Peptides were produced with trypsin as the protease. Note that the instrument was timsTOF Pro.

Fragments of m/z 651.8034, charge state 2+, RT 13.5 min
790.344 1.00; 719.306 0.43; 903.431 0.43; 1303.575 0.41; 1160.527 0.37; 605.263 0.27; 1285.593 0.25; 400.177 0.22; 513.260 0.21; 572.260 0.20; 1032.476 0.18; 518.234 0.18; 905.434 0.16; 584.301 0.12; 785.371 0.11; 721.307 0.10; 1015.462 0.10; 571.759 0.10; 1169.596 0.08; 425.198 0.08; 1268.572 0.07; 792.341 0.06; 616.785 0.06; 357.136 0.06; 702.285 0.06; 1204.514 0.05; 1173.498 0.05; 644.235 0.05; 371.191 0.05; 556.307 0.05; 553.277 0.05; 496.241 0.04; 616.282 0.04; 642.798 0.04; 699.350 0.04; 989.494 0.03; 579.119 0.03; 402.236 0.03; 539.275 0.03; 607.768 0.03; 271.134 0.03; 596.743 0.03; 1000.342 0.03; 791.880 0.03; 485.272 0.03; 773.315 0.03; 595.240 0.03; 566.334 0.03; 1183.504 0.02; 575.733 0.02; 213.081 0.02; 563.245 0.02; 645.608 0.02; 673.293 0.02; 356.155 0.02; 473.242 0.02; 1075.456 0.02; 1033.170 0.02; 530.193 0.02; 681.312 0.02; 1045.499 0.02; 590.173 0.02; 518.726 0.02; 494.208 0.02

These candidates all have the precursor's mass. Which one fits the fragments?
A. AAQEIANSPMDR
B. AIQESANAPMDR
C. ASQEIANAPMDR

Option A, AAQEIANSPMDR.

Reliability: firm, 99%
Annotated peaks: 518.234 [y4], 605.263 [y5], 719.306 [y6], 790.344 [y7], 903.431 [y8], 1032.476 [y9], 1160.527 [y10], 616.282 [y11++], 271.134 [b3], 400.177 [b4], 513.260 [b5], 584.301 [b6], 785.371 [b8], 702.285 [y6-NH3], 773.315 [y7-NH3], 1015.462 [y9-NH3], 571.759 [y10-H2O++], 572.260 [y10-NH3++], 607.768 [y11-NH3++], 496.241 [b5-NH3], 681.312 [b7-NH3], 556.307 [a6], 642.798 [prec-H2O++], 371.191 [int. QEI]